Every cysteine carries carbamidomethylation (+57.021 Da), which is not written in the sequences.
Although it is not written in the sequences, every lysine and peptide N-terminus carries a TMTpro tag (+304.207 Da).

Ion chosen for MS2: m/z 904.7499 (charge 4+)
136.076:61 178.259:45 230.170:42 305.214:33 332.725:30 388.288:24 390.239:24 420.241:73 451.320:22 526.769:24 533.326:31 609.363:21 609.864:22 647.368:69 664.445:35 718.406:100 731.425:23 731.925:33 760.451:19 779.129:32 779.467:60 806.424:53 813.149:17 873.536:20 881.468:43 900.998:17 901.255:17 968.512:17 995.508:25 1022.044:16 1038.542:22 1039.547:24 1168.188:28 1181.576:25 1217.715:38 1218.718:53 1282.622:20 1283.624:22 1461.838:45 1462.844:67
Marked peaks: 664.445 = y3 +KGR | 332.725 = y3++ | 779.467 = y4 +D | 390.239 = y4++ | 1217.715 = y8 | 609.363 = y8++ | 1461.838 = y10 +PF | 731.425 = y10++ | 420.241 = b1 +D | 533.326 = b2 +I | 647.368 = b3 +N | 718.406 = b4 +A | 881.468 = b5 +Y | 995.508 = b6 +N | 1181.576 = b8 +GE | 1282.622 = b9 +T | 760.451 = internal PTEK | 873.536 = internal PTEKL | 136.076 = immonium Y | 305.214 = tag ion | 609.864 = y8++ isotope | 731.925 = y10++ isotope | 1218.718 = y8 isotope | 1283.624 = b9 isotope | 1462.844 = y10 isotope
Top hit: DINAYNGETPTEKLPFPIIDDKGR
Confidence: 0.99
PTMs: only the fixed ones; Calculated monoisotopic mass: 3614.9766 Da; From protein: Peroxiredoxin-6 (Prdx6, O08709); Residues: 85-108; Taxon: Mus musculus; Measured neutral mass: 3614.970 Da; Residues the ladder does not order: G7-E8, P10-L14, P15-F16, P17-D20, K22-R24

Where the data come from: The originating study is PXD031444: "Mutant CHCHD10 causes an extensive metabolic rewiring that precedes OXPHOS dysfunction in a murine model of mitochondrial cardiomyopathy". The specimen is from Mus musculus. Experimental condition: material: heart. The protein sample was treated with trypsin for digestion. Precursors were fragmented using HCD; instrument: Orbitrap Fusion Lumos.